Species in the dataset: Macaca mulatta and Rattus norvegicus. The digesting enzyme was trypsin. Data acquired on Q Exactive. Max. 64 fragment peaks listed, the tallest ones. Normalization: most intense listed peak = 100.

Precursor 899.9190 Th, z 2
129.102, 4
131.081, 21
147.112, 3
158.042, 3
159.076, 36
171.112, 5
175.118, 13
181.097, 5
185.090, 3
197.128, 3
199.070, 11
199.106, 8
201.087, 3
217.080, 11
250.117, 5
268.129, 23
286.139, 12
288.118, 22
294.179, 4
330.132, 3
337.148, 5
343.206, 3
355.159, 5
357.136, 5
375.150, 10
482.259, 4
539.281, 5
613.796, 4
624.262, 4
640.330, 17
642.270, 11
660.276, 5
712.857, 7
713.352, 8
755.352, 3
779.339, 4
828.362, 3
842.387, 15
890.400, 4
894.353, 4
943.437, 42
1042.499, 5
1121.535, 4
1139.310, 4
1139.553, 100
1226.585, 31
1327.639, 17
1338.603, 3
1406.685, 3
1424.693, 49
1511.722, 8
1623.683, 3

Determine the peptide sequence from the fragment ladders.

Precursor m/z 899.9190 at 2+ works out to 1797.823 Da neutral mass.

y series, C-terminal residue first, counted from water plus a proton (19.018):
y1 147.112: +128.094 = K
y2 294.179: +147.067 = F
y4 482.259: +188.080 = possibly G + M, or S + T
y5 539.281: +57.022 = G
y6 640.330: +101.049 = T
y7 755.352: +115.022 = D
y8 842.387: +87.035 = S
y9 943.437: +101.050 = T
y10 1042.499: +99.062 = V
y11 1139.553: +97.054 = P
y12 1226.585: +87.032 = S
y13 1327.639: +101.054 = T
y14 1424.693: +97.054 = P
y15 1511.722: +87.029 = S
From: last y ion; to: whole peptide (MH+); difference: 287.11 = possibly T + W

b series (read from the N-terminus; start 1.007, a proton):
b2 159.076: +158.069 = possibly A + S, or G + T
b3 288.118: +129.042 = E
b4 375.150: +87.032 = S
b? 660.276: +285.126 = possibly E + R

From these steps alone: {158.069}ESPTSPVTSDTG{188.080}FK.

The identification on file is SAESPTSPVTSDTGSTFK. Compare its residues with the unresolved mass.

The gap of 158.069 is SA, calculated 158.069.
The gap of 188.080 is ST, calculated 188.080.
Peptide mass: 1797.827 Da (calculated).

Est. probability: 99%
Explained peaks: 129.10 is y1-H2O; 131.08 is a2; 147.11 is y1; 159.08 is b2; 171.11 is PT-CO internal; 181.10 is PT-H2O internal; 185.09 is SP internal; 197.13 is PV internal; 199.07 is ES-H2O internal; 199.11 is PT internal; 201.09 is AE internal; 217.08 is ES internal; 268.13 is SPT-H2O internal; 286.14 is SPT internal; 288.12 is b3; 294.18 is y2; 357.14 is b4-H2O; 375.15 is b4; 482.26 is y4; 539.28 is y5; 613.80 is y12^2; 640.33 is y6; 642.27 is b7-H2O; 660.28 is b7; 755.35 is y7; 842.39 is y8; 943.44 is y9; 1042.50 is y10; 1121.54 is y11-H2O; 1139.55 is y11; 1226.59 is y12; 1327.64 is y13; 1406.69 is y14-H2O; 1424.69 is y14; 1511.72 is y15